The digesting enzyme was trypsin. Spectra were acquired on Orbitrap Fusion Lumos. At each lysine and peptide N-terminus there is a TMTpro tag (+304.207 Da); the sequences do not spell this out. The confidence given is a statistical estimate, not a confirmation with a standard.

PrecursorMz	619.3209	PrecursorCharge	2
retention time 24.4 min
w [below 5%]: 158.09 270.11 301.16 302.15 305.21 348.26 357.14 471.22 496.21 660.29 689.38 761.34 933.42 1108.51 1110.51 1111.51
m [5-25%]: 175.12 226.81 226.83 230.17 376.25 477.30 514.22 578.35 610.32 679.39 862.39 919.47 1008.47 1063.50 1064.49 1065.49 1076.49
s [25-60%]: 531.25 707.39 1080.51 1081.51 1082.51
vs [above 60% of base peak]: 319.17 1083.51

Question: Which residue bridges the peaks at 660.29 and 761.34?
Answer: The match is threonine (T): gap 101.05, residue mass 101.05.

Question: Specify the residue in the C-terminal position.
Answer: R = arginine.

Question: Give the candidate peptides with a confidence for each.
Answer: ATTEPDGSR, probability 0.99

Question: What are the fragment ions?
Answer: 175.12 y1 | 319.17 y3 | 531.25 y5 | 660.29 y6 | 761.34 y7 | 862.39 y8 | 376.25 b1 | 477.30 b2 | 578.35 b3 | 707.39 b4 | 919.47 b6 | 158.09 y1-NH3 | 301.16 y3-H2O | 302.15 y3-NH3 | 514.22 y5-NH3 | 689.38 b4-H2O | 348.26 a1 | 679.39 a4 | 610.32 parent-H2O²⁺ | 270.11 internal PDG | 357.14 internal PDGS | 305.21 tag ion

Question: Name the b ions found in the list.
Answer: b1, b2, b3, b4 and b6.

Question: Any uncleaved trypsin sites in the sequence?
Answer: Zero.

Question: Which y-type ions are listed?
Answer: y1, y3, y5, y6, y7 and y8.

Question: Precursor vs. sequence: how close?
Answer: We calculate m/z 619.3208, so the error is +0.1 ppm.